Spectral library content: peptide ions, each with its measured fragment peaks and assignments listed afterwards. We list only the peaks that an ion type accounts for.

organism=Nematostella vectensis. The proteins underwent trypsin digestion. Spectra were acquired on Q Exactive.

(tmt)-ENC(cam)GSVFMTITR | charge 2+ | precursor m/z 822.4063
104.053	11	imm(M)
112.087	10	imm(R-NH3)
120.080	39	imm(F)
158.092	10	y1-NH3
175.118	72	y1
215.139	6	internal TI
230.169	100	tag ion
259.139	19	y2-NH3
276.165	7	y2
331.216	28	a1
359.211	35	b1
362.152	8	internal FMT-H2O
380.165	9	internal FMT
473.251	9	b2
490.298	7	y4
605.289	10	a3
690.304	7	b4
759.325	7	b5-H2O
768.405	9	y6
777.336	22	b5
848.409	9	a6
876.404	46	b6
1011.525	15	y9
1023.472	33	b7
1154.510	14	b8
1171.560	12	y10
1237.547	13	b9-H2O
1255.557	13	b9
1285.599	31	y11
Posterior probability: 99%

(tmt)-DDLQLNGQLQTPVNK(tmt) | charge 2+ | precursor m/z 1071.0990
101.071	4	imm(Q)
197.128	4	internal PV
230.169	100	tag ion
345.195	18	b1
376.274	34	y1
460.222	65	b2
490.316	36	y2
573.305	23	b3
589.384	4	y3
673.368	12	a4
686.436	87	y4
701.363	53	b4
786.451	7	a5
787.485	26	y5
814.446	19	b5
898.520	4	y6-NH3
915.542	12	y6
928.491	18	b6
985.511	9	b7
1028.624	10	y7
1085.575	4	a8
1113.568	20	b8
1213.703	8	y9
1226.652	10	b9
1327.745	8	y10
1354.715	9	b10
1438.738	6	b11-NH3
1455.762	5	b11
Posterior probability: 99%

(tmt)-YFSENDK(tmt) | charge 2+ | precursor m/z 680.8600
230.169	100	tag ion
365.237	12	a1
376.275	43	y1
393.232	19	b1
491.301	4	y2
512.305	3	a2
540.300	9	b2
605.344	8	y3
627.330	5	b3
728.379	3	a4
734.386	3	y4
756.373	5	b4
821.417	10	y5
870.415	3	b5
968.487	12	y6
985.445	16	b6
Posterior probability: 99%

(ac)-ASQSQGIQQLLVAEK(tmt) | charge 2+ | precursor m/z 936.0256
101.071	10	imm(Q)
114.055	14	b1
171.112	4	internal GI
183.076	6	b2-H2O
198.086	10	internal SQ-H2O
216.097	53	internal SQ
230.169	50	tag ion
257.123	9	internal QQ
273.118	14	internal SQG
285.118	7	internal SQS-H2O
299.170	7	internal QGI
303.128	9	internal SQS
311.134	19	b3-H2O
329.144	14	b3
376.274	62	y1
386.202	6	internal SQGI
398.165	13	b4-H2O
416.176	20	b4
427.228	7	internal QGIQ
483.292	4	internal IQQL
487.304	5	y2-H2O
505.316	40	y2
526.221	6	b5-H2O
576.352	100	y3
583.242	6	b6-H2O
601.254	59	b6
675.420	56	y4
714.337	5	b7
788.503	55	y5
901.587	30	y6
970.450	5	b9
1012.616	7	y7-NH3
1029.645	27	y7
1083.532	4	b10
1140.676	11	y8-NH3
1157.704	30	y8
1327.811	17	y10
Posterior probability: 99%

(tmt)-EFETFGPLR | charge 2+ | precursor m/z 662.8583
102.055	6	imm(E)
112.087	13	imm(R-NH3)
120.080	43	imm(F)
155.081	12	internal GP
158.092	13	y1-NH3
175.118	100	y1
183.148	14	internal PL-CO
211.143	6	internal PL
230.169	68	tag ion
271.175	5	y2-NH3
331.216	24	a1
359.211	43	b1
368.228	29	y3-NH3
385.253	10	y3
425.249	25	y4-NH3
442.275	8	y4
478.284	8	a2
506.279	13	b2
572.317	5	y5-NH3
589.343	9	y5
607.327	10	a3
635.320	33	b3
653.852	23	precursor-H2O²⁺
673.362	6	y6-NH3
690.391	33	y6
718.356	14	b4-H2O
736.367	37	b4
819.432	10	y7
855.441	15	a5
865.424	7	b5-H2O
883.438	19	b5
940.457	73	b6
966.501	39	y8
1037.507	5	b7
1150.593	12	b8
Posterior probability: 99%

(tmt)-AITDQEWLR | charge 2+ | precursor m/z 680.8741
101.071	6	imm(Q)
102.055	11	imm(E)
112.087	8	imm(R-NH3)
158.092	14	y1-NH3
159.091	74	imm(W)
175.118	100	y1
230.169	77	tag ion
258.107	5	internal QE
271.175	16	y2-NH3
273.211	22	a1
288.202	8	y2
300.169	5	internal WL
301.206	52	b1
386.295	10	a2
414.289	27	b2
457.254	9	y3-NH3
474.280	33	y3
515.336	14	b3
603.323	5	y4
630.363	75	b4
713.368	9	y5-H2O
730.426	4	a5
731.380	82	y5
758.421	29	b5
846.407	8	y6
859.467	16	a6
887.462	79	b6
947.453	22	y7
1045.547	8	a7
1060.537	23	y8
1073.540	16	b7
Posterior probability: 99%